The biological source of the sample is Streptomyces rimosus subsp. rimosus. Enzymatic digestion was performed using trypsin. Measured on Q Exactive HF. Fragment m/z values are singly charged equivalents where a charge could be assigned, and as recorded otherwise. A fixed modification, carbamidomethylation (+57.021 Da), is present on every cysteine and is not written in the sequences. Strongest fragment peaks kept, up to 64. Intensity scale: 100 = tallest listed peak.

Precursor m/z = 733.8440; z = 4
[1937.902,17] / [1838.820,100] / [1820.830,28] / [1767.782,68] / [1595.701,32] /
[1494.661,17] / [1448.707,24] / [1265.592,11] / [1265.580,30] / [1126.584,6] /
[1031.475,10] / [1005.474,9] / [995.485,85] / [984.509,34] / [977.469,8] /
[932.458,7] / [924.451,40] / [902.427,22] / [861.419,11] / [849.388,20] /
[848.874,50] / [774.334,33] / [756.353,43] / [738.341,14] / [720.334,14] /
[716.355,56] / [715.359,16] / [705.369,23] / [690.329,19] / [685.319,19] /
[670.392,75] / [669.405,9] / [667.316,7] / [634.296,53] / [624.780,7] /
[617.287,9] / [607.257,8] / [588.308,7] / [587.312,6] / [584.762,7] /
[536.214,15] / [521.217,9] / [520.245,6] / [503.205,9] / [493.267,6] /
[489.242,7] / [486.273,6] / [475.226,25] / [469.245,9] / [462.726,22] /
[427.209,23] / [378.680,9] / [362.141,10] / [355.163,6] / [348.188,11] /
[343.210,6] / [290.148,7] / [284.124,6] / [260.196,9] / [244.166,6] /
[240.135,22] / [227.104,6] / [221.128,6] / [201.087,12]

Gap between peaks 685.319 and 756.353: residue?
gap=71.034; residue=alanine (A); residue mass=71.037

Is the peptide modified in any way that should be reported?
Negative.

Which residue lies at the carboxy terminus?
Residue: arginine (R).

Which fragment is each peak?
290.148 (y2 +DR); 774.334 (y6); 902.427 (y7 +K); 1031.475 (y8 +E); 584.762 (y9^2 +H); 1265.580 (y10 +P); 690.329 (y11^2 +N); 1494.661 (y12 +D); 1595.701 (y13 +T); 848.874 (y14^2 +T); 1767.782 (y15 +A); 1838.820 (y16 +A); 1937.902 (y17 +V); 685.319 (b8); 756.353 (b9 +A); 924.451 (b11 +PA); 995.485 (b12 +A); 624.780 (y10-NH3^2); 1820.830 (y16-H2O); 667.316 (b8-H2O); 738.341 (b9-H2O); 977.469 (b12-H2O); 227.104 (int(PE)); 240.135 (int(AAP))

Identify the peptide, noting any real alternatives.
APETGGTAAPAAVAATTDNPHEKPEEEDR (confidence 0.98)

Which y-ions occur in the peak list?
y2, y6, y7, y8, y9, y10, y11, y12, y13, y14, y15, y16 and y17.

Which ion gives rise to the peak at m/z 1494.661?
mz=1494.661; ion=y12; description=the last 12 residues (DNPHEKPEEEDR), charge 1+

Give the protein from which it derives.
Drug efflux system protein MdtG (SRIMR7_17985, A0ABY3Z1Q2), residues 399 to 427.